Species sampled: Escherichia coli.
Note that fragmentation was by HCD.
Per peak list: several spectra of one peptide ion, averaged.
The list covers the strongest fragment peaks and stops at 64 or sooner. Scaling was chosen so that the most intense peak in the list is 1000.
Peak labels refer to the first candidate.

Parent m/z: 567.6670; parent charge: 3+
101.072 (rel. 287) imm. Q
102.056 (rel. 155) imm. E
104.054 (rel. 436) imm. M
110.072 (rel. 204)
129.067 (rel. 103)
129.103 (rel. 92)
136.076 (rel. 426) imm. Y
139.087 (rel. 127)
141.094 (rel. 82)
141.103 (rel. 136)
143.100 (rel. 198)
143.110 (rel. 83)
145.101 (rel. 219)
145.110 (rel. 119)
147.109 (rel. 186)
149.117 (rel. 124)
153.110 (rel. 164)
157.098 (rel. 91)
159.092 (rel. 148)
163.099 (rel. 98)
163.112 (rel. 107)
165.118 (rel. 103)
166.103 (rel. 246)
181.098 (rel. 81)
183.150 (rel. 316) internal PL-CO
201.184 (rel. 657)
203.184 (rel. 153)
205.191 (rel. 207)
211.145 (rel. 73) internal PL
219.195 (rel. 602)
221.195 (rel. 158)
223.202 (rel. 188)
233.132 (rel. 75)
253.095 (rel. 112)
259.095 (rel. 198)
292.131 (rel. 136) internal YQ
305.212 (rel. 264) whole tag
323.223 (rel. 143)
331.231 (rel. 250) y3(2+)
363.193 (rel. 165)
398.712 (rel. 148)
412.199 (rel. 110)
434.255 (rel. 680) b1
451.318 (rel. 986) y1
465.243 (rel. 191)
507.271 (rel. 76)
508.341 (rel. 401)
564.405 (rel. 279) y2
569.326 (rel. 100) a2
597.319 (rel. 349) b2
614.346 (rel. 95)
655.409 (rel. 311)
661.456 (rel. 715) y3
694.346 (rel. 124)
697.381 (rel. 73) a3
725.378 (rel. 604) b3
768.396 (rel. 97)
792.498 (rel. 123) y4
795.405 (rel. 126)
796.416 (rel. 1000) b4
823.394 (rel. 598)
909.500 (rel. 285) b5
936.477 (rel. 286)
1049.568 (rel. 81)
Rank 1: (itraq8)-EYQAIMPLK(itraq8)
Certainty: firm
Close rivals: none
Mods: an iTRAQ 8-plex tag on the N-terminus and an iTRAQ 8-plex tag on K9 | Share of listed intensity explained: 48% | Order not shown by the fragments: none